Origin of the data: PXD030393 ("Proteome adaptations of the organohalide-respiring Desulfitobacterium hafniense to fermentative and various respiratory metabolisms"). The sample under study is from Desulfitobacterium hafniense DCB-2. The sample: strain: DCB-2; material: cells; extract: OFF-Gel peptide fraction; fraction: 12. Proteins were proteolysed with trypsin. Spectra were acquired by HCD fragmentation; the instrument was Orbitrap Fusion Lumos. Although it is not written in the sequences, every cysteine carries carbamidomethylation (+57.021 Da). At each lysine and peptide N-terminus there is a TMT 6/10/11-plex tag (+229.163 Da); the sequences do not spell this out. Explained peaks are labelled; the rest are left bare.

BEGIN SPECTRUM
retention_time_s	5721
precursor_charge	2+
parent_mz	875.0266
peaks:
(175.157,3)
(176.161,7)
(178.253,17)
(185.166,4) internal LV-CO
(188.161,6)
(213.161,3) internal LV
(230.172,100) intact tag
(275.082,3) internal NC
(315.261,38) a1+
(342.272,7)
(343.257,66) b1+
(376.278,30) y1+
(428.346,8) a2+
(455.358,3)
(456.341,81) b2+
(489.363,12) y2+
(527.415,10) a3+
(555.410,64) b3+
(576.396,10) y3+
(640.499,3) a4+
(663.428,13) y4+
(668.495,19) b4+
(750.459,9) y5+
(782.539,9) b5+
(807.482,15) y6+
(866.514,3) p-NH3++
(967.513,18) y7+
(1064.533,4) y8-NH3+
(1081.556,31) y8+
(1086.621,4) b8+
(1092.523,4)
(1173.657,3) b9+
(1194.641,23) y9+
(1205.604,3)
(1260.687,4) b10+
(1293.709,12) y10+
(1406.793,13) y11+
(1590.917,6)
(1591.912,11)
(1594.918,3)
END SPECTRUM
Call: ILVINCGSSSLK
ID confidence: very strong, 99%
PTMs: only the fixed ones
Monoisotopic mass: 1748.0272 Da
Bonds covered: 11 of 11
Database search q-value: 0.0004